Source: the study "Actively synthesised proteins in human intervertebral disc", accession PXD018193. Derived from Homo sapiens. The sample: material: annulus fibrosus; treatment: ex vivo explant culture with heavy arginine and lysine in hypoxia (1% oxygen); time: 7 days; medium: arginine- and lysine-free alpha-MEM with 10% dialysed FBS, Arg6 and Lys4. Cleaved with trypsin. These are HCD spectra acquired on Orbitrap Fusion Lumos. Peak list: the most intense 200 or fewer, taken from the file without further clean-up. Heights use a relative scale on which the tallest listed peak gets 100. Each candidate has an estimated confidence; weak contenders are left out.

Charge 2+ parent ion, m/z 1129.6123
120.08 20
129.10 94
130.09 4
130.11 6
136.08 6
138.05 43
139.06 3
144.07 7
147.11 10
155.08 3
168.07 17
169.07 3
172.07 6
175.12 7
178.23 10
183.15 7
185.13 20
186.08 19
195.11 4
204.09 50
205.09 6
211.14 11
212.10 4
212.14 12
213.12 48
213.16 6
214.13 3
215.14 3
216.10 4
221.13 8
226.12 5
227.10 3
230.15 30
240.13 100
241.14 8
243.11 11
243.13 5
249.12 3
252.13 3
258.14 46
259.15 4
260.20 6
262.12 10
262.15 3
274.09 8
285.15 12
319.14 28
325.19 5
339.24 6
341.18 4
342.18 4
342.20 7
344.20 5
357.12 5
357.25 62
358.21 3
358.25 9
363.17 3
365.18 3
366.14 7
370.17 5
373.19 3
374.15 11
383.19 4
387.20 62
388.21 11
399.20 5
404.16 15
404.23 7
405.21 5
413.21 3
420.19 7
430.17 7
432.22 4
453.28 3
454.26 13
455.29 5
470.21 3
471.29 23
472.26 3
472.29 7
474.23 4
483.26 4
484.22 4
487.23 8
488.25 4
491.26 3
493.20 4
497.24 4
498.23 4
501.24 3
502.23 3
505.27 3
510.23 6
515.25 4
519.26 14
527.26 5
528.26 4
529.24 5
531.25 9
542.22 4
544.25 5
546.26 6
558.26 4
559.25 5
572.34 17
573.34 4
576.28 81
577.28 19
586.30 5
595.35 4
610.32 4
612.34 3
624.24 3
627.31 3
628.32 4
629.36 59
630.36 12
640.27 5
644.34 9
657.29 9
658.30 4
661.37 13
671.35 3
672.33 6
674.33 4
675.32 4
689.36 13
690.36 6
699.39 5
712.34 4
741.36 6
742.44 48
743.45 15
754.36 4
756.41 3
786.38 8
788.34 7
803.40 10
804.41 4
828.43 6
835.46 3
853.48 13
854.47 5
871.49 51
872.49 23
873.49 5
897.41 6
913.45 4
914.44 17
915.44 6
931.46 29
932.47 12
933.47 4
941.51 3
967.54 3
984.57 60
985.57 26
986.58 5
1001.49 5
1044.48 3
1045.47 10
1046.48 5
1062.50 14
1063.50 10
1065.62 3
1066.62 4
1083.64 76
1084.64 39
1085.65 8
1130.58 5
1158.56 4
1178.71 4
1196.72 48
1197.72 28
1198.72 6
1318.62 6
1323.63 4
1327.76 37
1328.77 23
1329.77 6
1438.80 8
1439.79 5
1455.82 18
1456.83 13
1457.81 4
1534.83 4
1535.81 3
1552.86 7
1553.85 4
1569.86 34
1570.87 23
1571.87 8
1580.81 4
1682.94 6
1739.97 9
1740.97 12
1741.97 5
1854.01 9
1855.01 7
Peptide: (+57.02)-VTFNGLNQMIVIELGTNPLK
Confidence: very low, 35%
Precursor neutral mass: 2257.210 Da
Ion assignments: imm. F (120.08) | a1 (129.10) | y1-NH3 (130.09) | a1 13C (130.11) | y1 (147.11) | internal-NG (172.07) | internal-PL-CO (183.15) | internal-PL (211.14) | internal-NP (212.10) | internal-IV (213.16) | internal-IE-CO (215.14) | internal-TN (216.10) | internal-TF-CO (221.13) | a2 (230.15) | b2-H2O (240.13) | b2-H2O 13C (241.14) | internal-NQ (243.11) | internal-IE (243.13) | internal-TF (249.12) | b2 (258.14) | b2 13C (259.15) | y2 (260.20) | internal-FN (262.12) | internal-NGL (285.15) | internal-FNG (319.14) | internal-NPL (325.19) | y3-H2O (339.24) | internal-VIE (342.20) | internal-MIV (344.20) | y3 (357.25) | y3 13C (358.25) | internal-TFN (363.17) | internal-GTNP (370.17) | internal-QMI (373.19) | internal-NQM (374.15) | b3-H2O (387.20) | b3-H2O 13C (388.21) | internal-NGLN (399.20) | b3 (405.21) | internal-GLNQ (413.21) | internal-TFNG (420.19) | internal-FNGL (432.22) | y4-H2O (453.28) | y4-NH3 (454.26) | internal-IVIE (455.29) | y4 (471.29) | internal-QMIV (472.26) | y4 13C (472.29) | internal-LNQM (487.23) | a4 (491.26) | b4-H2O (501.24) | b4-NH3 (502.23) | b4 (519.26) | b5-H2O (558.26) | b5-NH3 (559.25) | y5 (572.34) | y5 13C (573.34) | b5 (576.28) | b5 13C (577.28) | y6-NH3 (612.34) | y6 (629.36) | y6 13C (630.36) | a6 (661.37) | b6-H2O (671.35) | b6-NH3 (672.33) | b6 (689.36) | b6 13C (690.36) | y7 (742.44) | y7 13C (743.45) | b7-NH3 (786.38) | b7 (803.40) | b7 13C (804.41) | y8-H2O (853.48) | y8 (871.49) | y8 13C (872.49) | y8 13C2 (873.49) | b8-H2O (913.45) | b8-NH3 (914.44) | b8-NH3 13C (915.44) | b8 (931.46) | b8 13C (932.47) | b8 13C2 (933.47) | y9-NH3 (967.54) | y9 (984.57) | y9 13C (985.57) | y9 13C2 (986.58) | b9-H2O (1044.48) | b9-NH3 (1045.47) | b9-NH3 13C (1046.48) | b9 (1062.50) | b9 13C (1063.50) | y10-H2O (1065.62) | y10-H2O 13C (1066.62) | y10 (1083.64) | y10 13C (1084.64) | y10 13C2 (1085.65) | b10-NH3 (1158.56) | y11-H2O (1178.71) | y11 (1196.72) | y11 13C (1197.72) | y11 13C2 (1198.72) | y12 (1327.76) | y12 13C (1328.77) | y12 13C2 (1329.77) | y13-NH3 (1438.80) | y13 (1455.82) | y13 13C (1456.83) | y14 (1569.86) | y14 13C (1570.87) | y14 13C2 (1571.87) | y15 (1682.94) | y16 (1739.97) | y16 13C (1740.97) | y16 13C2 (1741.97) | y17 (1854.01) | y17 13C (1855.01)